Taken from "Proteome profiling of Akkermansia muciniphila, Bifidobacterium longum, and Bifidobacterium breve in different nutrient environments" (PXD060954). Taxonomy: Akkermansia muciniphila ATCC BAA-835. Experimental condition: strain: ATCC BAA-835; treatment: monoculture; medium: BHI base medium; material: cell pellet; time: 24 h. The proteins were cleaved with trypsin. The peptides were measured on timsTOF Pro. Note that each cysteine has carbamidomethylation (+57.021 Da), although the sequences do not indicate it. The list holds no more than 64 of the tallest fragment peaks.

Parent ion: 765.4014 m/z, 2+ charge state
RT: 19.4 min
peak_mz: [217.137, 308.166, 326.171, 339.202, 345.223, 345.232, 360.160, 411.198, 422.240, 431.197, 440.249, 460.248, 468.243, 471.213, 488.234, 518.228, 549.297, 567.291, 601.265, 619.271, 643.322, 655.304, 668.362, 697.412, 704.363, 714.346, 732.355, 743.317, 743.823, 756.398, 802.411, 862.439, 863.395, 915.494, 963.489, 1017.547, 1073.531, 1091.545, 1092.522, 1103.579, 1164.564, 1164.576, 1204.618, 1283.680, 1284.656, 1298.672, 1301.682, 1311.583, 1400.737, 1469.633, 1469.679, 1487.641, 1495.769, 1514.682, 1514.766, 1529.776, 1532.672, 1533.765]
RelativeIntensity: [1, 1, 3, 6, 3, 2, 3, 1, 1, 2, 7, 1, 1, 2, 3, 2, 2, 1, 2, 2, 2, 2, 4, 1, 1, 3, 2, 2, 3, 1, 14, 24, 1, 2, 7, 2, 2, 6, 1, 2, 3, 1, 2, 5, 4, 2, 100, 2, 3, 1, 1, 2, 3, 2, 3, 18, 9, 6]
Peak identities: [(345.223, "y3 +GLR"), (460.248, "y4 +D"), (862.439, "y8"), (963.489, "y9 +T"), (1091.545, "y10 +Q"), (1204.618, "y11 +L"), (1301.682, "y12 +P"), (1400.737, "y13 +V"), (326.171, "b3 +EVP"), (668.362, "b6 +LQT"), (1073.531, "y10-H2O"), (1283.680, "y12-H2O"), (1284.656, "y12-NH3"), (549.297, "b5-H2O"), (756.398, "precursor-H2O(2+)"), (339.202, "internal PLQ"), (440.249, "internal PLQT")]
Rank 1: EVPLQTPSFADGLR
Confidence in the match: 0.99
PTMs: none | Chemical formula: C68H108N18O22 | Precursor mass error: -0.2 ppm | Explained intensity: 61% | Cleavages seen: 8 of 13 | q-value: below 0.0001 | Taxon: Akkermansia muciniphila